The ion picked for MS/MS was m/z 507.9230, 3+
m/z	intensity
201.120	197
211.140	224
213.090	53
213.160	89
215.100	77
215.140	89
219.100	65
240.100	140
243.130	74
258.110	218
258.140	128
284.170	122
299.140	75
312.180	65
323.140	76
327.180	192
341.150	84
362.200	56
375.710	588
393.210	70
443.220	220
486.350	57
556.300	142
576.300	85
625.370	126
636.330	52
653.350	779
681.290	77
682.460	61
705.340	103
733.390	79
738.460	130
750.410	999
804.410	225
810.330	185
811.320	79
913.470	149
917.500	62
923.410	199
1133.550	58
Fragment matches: 312.180: y(2) | 443.220: y(3) | 556.300: y(4) | 653.350: y(5) | 327.180: y(5)++ | 750.410: y(6) | 375.710: y(6)++ | 913.470: y(7) | 1133.550: y(9) | 636.330: y(5)-NH3 | 733.390: y(6)-NH3 | 258.110: b(3)-H2O
Sequence: STSLGYYPPIMHR
Confidence in the match: firm, 99%
Mods: none; Molecular formula: C69H104N18O19S; Termini: one end was not made by the enzyme

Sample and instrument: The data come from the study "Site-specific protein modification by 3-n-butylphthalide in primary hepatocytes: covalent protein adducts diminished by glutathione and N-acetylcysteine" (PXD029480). Source organism: Rattus norvegicus. Digested with trypsin. Acquired on Q Exactive HF-X.